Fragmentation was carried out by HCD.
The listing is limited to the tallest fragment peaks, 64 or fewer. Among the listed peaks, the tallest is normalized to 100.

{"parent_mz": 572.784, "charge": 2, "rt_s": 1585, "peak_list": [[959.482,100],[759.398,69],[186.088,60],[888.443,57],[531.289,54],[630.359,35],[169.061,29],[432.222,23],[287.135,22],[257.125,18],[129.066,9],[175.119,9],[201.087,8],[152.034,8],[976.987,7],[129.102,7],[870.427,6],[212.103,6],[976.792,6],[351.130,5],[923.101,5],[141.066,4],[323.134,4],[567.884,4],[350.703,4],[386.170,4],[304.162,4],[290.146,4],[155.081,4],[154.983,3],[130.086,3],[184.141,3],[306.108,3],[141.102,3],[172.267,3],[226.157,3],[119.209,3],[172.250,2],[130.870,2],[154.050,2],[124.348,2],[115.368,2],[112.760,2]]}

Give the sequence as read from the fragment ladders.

Precursor m/z 572.784, charge 2+, neutral mass 1143.553 Da.

Series: y; read from: C-terminus; start: water plus a proton (19.018):
y1 175.119: +156.101 = R
y2 304.162: +129.043 = E
y3 432.222: +128.060 = Q
y4 531.289: +99.067 = V
y5 630.359: +99.070 = V
y6 759.398: +129.039 = E
y7 888.443: +129.045 = E
y8 959.482: +71.039 = A
Last y ion to whole peptide (MH+): 185.08 = a gap that could be A + N, or G + Q

b ladder, read from the N-terminal end, beginning with a proton (1.007):
b2 186.088: +185.081 = a gap that could be A + N, or G + Q
b3 257.125: +71.037 = A
b4 386.170: +129.045 = E

Combined: <gap 185.081>AEEVVQER. These steps give only the mass of each gap.

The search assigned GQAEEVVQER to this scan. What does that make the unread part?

185.081 = GQ (calculated 185.080)
Whole peptide: calculated 1143.552 Da, measured 1143.553.

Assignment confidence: confident, 99%
Fragment annotation: 169.061 (b2-NH3) | 175.119 (y1) | 186.088 (b2) | 201.087 (int. AE) | 257.125 (b3) | 287.135 (y2-NH3) | 304.162 (y2) | 386.170 (b4) | 432.222 (y3) | 531.289 (y4) | 630.359 (y5) | 759.398 (y6) | 870.427 (y7-H2O) | 888.443 (y7) | 959.482 (y8)